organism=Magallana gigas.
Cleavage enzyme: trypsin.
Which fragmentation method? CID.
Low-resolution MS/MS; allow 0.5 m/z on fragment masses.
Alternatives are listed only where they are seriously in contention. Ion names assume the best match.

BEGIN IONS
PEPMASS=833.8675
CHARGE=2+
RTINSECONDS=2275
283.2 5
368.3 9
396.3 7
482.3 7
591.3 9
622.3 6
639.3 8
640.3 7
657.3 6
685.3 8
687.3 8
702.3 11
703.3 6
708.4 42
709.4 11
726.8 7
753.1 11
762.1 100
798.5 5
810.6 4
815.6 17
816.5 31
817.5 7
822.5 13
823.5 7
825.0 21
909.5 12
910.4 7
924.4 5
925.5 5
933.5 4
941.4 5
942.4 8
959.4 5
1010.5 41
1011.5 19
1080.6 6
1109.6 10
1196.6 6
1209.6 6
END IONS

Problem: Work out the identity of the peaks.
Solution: y_4 = 482.3, y_6 = 708.4, y_7 = 822.5, y_8 = 909.5, y_9 = 1010.5, y_10 = 1109.6, y_11 = 1196.6, y_14^2 = 762.1, b_7 = 657.3, b_10 = 959.4, y_14-H2O^2 = 753.1, b_7-H2O = 639.3, b_10-H2O = 941.4, b_10-NH3 = 942.4, precursor-H2O^2 = 825.0, y_6+i = 709.4, y_7+i = 823.5, y_8+i = 910.4, y_9+i = 1011.5

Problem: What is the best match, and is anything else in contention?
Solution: GSPDNSVTSNPEYGSR, probability 99%

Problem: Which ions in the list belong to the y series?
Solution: y4, y6, y7, y8, y9, y10, y11 and y14.

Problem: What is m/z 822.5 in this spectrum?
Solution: What appears at m/z 822.5 is y_7, namely the last 7 residues (NPEYGSR), charge 1+.